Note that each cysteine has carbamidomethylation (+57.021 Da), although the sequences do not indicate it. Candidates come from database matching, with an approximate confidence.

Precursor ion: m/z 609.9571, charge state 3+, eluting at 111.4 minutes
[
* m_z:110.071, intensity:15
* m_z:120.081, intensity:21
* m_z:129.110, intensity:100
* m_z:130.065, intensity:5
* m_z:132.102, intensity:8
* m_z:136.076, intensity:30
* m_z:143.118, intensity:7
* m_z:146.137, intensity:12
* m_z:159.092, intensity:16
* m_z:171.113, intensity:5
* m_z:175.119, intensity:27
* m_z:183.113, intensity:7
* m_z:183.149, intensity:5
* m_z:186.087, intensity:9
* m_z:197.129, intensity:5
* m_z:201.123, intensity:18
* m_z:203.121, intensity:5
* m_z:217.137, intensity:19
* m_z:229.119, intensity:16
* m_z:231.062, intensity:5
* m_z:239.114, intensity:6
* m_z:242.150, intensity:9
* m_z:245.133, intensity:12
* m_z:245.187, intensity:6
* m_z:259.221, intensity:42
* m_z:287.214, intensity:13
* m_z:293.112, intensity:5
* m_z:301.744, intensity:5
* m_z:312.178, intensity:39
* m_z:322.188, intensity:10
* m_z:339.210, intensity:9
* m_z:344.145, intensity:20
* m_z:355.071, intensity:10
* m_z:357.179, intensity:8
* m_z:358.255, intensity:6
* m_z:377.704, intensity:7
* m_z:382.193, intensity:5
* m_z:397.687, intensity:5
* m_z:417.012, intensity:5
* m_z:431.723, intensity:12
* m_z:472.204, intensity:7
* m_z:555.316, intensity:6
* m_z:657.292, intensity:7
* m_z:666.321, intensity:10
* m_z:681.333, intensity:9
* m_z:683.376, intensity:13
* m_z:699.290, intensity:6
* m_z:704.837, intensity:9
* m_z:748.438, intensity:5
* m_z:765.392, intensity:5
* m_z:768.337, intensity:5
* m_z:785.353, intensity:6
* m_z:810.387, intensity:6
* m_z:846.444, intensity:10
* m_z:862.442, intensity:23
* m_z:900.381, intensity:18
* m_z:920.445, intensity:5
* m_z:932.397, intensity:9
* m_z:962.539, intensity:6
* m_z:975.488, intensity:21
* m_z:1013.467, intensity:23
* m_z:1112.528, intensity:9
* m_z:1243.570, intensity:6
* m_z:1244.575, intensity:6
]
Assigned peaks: imm(H) (110.071) | y1 (175.119) | a2 (201.123) | b2 (229.119) | y2 (312.178) | b3 (344.145) | DLQ internal (357.179) | DDLQ internal (472.204) | y5 (657.292) | y6 (785.353) | y7 (900.381) | y8 (1013.467) | y9 (1112.528) | y10 (1243.570) | y10 iso1 (1244.575)
Best match: IDDLQMVLN[+0.9840]QTEDHR, 99%
Elemental formula: C75H122N22O29S | Calculated monoisotopic mass: 1826.8469 Da | Matched intensity: 28% | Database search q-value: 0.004 | Protein: V-type proton ATPase 116 kDa subunit a 1 (ATP6V0A1, Q93050) | Protein positions: 265-279

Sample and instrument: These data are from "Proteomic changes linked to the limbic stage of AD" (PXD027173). The specimen is from Homo sapiens. Sample conditions: material: brain tissue, entorhinal cortex; clinical group: Alzheimer's disease (Braak stage III-IV); extract: NAS-d3 chemical acetylation, unenriched peptides (global proteome and acetylome). enzyme=trypsin. Setup: Q Exactive HF, HCD.